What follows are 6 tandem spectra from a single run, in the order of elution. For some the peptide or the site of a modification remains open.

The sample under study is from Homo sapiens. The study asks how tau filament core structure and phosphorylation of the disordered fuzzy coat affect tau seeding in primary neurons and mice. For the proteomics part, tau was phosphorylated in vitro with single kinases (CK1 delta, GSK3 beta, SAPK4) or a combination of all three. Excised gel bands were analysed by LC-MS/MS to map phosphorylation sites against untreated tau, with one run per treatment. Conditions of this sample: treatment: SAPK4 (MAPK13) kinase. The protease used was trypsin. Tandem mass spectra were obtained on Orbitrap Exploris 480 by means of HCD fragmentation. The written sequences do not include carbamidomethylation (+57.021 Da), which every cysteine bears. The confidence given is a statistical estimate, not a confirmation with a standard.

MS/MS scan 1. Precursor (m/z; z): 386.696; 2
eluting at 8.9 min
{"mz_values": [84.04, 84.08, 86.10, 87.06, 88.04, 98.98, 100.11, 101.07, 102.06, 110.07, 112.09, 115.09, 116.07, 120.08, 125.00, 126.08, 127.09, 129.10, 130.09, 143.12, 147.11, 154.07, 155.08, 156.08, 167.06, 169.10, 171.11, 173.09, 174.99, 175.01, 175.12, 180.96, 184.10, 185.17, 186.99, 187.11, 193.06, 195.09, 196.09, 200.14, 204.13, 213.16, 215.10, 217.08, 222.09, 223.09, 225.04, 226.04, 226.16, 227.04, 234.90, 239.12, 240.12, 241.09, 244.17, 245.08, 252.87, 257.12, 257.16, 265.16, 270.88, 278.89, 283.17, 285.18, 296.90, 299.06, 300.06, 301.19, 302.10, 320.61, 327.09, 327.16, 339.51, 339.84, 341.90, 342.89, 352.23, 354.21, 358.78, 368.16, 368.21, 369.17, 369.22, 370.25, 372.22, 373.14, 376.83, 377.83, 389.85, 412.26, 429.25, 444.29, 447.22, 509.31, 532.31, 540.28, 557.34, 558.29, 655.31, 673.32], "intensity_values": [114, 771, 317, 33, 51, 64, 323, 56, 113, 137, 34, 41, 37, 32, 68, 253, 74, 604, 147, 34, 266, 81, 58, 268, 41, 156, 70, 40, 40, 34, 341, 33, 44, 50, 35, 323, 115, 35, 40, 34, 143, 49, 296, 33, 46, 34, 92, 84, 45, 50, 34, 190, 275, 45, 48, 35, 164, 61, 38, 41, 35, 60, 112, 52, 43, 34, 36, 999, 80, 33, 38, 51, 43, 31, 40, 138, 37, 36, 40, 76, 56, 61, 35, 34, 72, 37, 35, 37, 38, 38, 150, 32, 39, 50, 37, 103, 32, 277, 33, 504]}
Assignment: VDEGAPGK
Confidence: 99%
Modified residues: none; Intensity explained: 48%; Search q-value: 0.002; Neutral mass: 771.377 Da
Fragment assignments: 301.19 y3, 84.08 K-NH3 immonium, 129.10 y1-H2O, 673.32 y7, 187.11 a2, 215.10 b2, 558.29 y6, 147.11 y1, 429.25 y5, 130.09 y1-NH3, 204.13 y2, 84.04 E-H2O immonium, 102.06 E immonium, 283.17 y3-H2O, 540.28 y6-H2O, 302.10 int. DEG, 372.22 y4, 88.04 D immonium, 373.14 int. DEGA, 655.31 y7-H2O

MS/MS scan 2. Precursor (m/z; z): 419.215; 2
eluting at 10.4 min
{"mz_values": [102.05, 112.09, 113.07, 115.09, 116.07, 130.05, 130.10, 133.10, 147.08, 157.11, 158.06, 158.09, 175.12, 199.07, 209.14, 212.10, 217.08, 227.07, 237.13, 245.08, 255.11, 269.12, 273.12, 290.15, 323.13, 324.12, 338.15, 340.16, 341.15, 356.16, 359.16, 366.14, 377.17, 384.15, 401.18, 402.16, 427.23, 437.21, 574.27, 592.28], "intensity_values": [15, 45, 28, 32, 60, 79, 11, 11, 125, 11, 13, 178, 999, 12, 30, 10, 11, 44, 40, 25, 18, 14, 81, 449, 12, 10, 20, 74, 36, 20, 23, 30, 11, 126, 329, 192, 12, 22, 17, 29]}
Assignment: HVPGGGSVQ
Confidence: 60%
Neutral mass: 836.415 Da
Fragment assignments: 147.08 y1, 130.05 y1-NH3, 237.13 b2, 209.14 a2, 592.28 b7, 574.27 b7-H2O

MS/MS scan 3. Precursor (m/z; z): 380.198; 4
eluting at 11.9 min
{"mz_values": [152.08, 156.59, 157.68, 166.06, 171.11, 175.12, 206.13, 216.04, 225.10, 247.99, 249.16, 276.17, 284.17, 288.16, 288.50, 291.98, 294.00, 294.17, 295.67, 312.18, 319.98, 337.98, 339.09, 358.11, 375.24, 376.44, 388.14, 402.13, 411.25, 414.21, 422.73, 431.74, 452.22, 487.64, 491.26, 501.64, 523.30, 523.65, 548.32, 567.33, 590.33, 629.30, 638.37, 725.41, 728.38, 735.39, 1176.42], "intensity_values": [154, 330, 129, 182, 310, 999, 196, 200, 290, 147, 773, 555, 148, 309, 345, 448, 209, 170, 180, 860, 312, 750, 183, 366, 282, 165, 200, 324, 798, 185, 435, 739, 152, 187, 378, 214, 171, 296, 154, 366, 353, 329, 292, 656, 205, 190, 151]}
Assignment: GLKY(+79.97)IHSAGVVHR selected as M+1
Confidence: 85%
Modified residues: phosphorylation on Y4; Intensity explained: 47%; Neutral mass: 1516.763 Da (M+1 peak)
Fragment assignments: 175.12 y1, 312.18 y2, 411.25 y3, 431.74 y8(2+), 725.41 y7, 422.73 y8-H2O(2+), 567.33 y5, 288.50 y8(3+) iso1, 156.59 y2(2+), 171.11 b2, 288.16 y8(3+), 638.37 y6, 225.10 int. HS, 216.04 Y(ph) immonium, 206.13 y3(2+), 294.17 y2-H2O, 284.17 y5(2+)

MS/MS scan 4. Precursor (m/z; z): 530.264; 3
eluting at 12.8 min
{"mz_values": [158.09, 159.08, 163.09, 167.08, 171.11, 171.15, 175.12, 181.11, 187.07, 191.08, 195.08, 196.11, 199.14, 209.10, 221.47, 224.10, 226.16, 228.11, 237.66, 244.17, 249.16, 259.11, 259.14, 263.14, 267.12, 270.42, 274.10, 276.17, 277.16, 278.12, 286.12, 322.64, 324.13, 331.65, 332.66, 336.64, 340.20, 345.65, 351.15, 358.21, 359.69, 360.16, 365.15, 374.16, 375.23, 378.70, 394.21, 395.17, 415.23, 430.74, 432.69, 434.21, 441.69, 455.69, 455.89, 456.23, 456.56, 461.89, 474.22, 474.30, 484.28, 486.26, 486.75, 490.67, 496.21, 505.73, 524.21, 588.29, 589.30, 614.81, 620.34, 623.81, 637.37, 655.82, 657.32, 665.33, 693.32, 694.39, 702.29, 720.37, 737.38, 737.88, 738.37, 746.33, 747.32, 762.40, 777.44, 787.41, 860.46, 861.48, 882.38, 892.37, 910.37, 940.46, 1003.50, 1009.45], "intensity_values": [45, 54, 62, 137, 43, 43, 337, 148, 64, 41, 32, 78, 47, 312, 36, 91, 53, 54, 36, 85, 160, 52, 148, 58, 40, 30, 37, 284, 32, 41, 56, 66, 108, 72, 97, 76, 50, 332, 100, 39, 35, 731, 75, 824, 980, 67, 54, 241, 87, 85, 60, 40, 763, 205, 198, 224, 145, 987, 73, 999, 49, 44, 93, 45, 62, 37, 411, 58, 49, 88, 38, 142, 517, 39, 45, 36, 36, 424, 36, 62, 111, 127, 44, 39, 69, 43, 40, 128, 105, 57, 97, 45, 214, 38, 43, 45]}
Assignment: none found
Neutral mass: 1587.770 Da

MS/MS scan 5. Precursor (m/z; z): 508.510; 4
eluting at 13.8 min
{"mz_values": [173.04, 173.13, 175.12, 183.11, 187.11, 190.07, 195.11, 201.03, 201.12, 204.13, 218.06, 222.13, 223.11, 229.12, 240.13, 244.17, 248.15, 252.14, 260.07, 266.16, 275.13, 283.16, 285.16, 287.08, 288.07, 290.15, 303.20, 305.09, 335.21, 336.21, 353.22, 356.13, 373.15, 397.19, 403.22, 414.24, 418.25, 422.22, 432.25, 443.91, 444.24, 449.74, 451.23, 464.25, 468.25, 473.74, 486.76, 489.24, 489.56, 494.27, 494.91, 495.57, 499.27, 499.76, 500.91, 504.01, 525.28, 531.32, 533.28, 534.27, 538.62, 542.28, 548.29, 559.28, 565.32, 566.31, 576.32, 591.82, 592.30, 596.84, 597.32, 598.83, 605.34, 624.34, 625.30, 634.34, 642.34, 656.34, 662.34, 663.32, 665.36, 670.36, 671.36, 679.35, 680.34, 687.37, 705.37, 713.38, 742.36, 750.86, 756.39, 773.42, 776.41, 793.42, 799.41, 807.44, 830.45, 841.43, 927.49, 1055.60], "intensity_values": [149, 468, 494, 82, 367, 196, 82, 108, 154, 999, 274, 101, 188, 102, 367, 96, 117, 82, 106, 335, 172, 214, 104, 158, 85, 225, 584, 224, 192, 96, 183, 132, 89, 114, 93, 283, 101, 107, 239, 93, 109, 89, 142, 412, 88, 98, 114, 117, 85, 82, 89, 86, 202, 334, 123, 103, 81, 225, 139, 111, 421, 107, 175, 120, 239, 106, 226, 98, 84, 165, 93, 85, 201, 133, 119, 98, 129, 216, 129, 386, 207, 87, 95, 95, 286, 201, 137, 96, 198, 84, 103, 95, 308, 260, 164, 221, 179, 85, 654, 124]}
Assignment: no reliable match
Neutral mass: 2030.011 Da

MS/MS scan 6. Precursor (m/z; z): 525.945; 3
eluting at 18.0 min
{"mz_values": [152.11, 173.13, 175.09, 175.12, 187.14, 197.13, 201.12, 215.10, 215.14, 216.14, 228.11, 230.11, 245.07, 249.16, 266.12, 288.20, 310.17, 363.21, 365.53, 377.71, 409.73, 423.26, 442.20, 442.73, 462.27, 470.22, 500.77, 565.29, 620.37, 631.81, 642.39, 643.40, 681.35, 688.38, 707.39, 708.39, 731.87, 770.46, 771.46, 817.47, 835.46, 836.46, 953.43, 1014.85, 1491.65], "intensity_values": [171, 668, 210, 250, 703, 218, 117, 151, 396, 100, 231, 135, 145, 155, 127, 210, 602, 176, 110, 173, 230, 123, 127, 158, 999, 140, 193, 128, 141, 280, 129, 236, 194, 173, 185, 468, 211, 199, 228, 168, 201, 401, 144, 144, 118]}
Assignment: LTVDEW(+15.99)KQHIYK
Confidence: 70%
Neutral mass: 1574.813 Da
Fragment assignments: 187.14 a2, 310.17 y2, 215.14 b2, 631.81 y9(2+), 197.13 b2-H2O, 731.87 y11(2+), 681.35 y10(2+), 688.38 y5, 565.29 y8-H2O(2+), 423.26 y3